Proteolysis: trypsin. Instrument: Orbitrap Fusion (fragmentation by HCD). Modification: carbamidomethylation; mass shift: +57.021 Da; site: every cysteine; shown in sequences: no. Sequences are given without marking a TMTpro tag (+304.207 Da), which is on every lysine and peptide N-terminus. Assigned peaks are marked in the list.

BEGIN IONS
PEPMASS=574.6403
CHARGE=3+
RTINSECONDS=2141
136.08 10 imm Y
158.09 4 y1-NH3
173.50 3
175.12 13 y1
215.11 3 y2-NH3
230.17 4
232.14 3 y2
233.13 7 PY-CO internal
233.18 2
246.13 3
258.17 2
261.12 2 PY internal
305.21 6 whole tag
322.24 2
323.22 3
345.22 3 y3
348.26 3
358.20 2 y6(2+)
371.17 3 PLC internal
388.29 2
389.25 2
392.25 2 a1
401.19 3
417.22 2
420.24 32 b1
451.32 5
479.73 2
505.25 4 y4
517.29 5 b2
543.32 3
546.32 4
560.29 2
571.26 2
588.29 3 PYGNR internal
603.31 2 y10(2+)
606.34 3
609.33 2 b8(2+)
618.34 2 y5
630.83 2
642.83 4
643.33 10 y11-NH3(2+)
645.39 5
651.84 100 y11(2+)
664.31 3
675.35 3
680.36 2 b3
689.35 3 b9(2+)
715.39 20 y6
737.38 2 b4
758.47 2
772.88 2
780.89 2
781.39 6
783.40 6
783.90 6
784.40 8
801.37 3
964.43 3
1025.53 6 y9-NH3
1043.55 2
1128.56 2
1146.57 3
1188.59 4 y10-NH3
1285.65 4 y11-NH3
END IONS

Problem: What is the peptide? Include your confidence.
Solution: DPYGNRPLCIGR (0.99)

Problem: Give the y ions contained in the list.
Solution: y1, y2, y3, y4, y5, y6, y10 and y11.

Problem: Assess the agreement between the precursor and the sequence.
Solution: The error is -0.8 ppm, given a calculated m/z of 574.6407.

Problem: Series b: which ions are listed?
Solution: b1, b2, b3, b4, b8 and b9.

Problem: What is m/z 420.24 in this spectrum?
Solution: What appears at m/z 420.24 is b1, namely the first residue (D), charge 1+.